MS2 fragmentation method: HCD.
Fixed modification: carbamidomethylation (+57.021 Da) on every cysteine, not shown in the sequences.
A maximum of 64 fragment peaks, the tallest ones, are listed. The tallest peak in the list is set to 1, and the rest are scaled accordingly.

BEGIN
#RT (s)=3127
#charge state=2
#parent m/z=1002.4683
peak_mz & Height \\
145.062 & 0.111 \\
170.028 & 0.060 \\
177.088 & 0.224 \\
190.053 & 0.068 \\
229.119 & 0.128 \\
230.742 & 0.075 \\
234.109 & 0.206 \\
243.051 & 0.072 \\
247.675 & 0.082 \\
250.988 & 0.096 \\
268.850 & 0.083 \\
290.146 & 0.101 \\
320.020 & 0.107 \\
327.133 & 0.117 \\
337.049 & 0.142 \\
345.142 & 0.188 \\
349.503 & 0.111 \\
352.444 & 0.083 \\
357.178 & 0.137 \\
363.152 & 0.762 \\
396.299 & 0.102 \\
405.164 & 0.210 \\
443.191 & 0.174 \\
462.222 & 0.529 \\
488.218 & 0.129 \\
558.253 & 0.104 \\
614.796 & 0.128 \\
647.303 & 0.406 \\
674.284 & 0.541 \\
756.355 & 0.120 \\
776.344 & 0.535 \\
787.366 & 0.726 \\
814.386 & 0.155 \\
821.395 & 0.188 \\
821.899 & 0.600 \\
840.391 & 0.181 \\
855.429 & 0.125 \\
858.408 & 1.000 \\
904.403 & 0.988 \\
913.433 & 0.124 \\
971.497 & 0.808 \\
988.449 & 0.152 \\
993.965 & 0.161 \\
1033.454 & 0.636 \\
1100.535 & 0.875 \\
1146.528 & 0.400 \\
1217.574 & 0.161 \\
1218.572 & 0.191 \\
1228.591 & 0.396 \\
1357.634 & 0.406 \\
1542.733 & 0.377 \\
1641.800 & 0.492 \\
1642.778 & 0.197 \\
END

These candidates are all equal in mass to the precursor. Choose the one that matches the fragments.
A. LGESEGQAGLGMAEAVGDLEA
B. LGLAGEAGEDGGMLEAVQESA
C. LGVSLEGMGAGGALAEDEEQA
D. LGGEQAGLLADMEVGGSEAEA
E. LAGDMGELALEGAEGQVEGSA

LAGDMGELALEGAEGQVEGSA, candidate E. Matching b and y ions: 0 for A, 2 for B, 2 for C, 1 for D and 21 for E.

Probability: 0.99
Assigned peaks: 177.09 (y2 +SA), 234.11 (y3 +G), 363.15 (y4 +E), 462.22 (y5 +V), 647.30 (y7 +GQ), 776.34 (y8 +E), 904.40 (y10 +GA), 1033.45 (y11 +E), 1146.53 (y12 +L), 1217.57 (y13 +A), 357.18 (b4), 488.22 (b5 +M), 674.28 (b7 +GE), 787.37 (b8 +L), 858.41 (b9 +A), 971.50 (b10 +L), 1100.54 (b11 +E), 1228.59 (b13 +GA), 1357.63 (b14 +E), 1542.73 (b16 +GQ), 1641.80 (b17 +V), 345.14 (y4-H2O), 840.39 (b9-H2O), 993.97 (precursor-NH3++), 145.06 (int. GS), 229.12 (int. VE), 1218.57 (y13 iso1)